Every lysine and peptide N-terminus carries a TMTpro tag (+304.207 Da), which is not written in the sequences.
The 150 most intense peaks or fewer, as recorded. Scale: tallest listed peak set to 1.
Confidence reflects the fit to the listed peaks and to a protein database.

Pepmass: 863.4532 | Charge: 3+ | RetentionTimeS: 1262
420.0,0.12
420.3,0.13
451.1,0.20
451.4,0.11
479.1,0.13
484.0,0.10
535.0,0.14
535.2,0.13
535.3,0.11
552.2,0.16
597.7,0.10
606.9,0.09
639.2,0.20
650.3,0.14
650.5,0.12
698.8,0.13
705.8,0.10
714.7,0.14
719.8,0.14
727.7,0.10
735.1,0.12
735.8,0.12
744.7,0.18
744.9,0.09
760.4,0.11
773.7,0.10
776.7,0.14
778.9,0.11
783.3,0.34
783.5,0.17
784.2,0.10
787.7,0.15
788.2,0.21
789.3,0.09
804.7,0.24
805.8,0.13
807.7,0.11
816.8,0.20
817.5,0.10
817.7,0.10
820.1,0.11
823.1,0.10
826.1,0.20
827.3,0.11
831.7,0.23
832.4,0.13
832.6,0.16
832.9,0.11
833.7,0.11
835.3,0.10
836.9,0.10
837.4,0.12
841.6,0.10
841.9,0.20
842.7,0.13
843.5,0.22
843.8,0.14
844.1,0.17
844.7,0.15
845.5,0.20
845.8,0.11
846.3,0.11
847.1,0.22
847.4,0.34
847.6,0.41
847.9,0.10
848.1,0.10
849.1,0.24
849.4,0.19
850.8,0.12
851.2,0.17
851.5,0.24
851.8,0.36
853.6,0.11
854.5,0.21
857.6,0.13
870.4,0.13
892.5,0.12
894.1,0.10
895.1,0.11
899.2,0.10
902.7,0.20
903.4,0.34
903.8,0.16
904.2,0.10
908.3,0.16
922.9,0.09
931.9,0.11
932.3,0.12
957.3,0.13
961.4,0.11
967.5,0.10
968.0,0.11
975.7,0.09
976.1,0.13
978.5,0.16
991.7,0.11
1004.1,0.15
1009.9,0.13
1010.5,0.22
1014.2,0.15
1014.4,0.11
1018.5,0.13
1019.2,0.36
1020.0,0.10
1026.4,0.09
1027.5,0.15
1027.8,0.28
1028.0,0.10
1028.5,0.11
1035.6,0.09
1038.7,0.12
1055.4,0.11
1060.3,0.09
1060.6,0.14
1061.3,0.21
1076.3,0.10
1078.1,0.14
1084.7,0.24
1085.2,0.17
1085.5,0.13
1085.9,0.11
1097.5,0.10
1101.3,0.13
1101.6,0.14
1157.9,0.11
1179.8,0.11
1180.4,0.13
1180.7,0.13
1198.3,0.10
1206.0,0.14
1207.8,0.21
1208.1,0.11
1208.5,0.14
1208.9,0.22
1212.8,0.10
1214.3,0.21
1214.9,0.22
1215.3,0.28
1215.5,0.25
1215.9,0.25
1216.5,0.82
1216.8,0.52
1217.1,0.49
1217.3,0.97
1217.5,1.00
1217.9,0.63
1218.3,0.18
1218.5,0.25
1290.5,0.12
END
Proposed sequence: DDKGSTSSTSGSSGSSTK
Confidence: 0.99
Not ruled out: n/a
Precursor mass error: -0.7 ppm
Explained intensity: 8%
Backbone bonds with an ion: 10 of 17
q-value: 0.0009
Organism: Homo sapiens
Observed mass: 2587.338 Da
Matched peaks: 1019.2 is b16^2, 903.4 is b13^2, 1085.2 is y17^2, 783.5 is y5, 1101.6 is y9, 870.4 is y6, 535.2 is b2, 420.3 is b1, 1014.4 is y8, 451.4 is y1, 967.5 is b3, 1212.8 is b6

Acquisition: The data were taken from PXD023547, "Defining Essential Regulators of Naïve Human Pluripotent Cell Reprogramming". Species of origin: Homo sapiens. The study identifies regulators of human primed-to-naïve pluripotent stem cell reprogramming using a genome-wide CRISPR screen. The mass spectrometry part uses qPLEX-RIME to compare chromatin-bound interactors of the PRC1.3 subunit PCGF3 in primed cells, primed cells after 48 hours in 5i/L/A reprogramming medium, naïve cells and primed cells lacking PCGF3/5, multiplexed with TMT 16-plex. Recorded for this sample: material: pluripotent stem cell chromatin; extract: anti-PCGF3+5 chromatin immunoprecipitation (RIME). enzyme=trypsin. Instrument: Orbitrap Fusion Lumos (fragmentation by CID). MS2 resolution: low (0.5 m/z tolerance).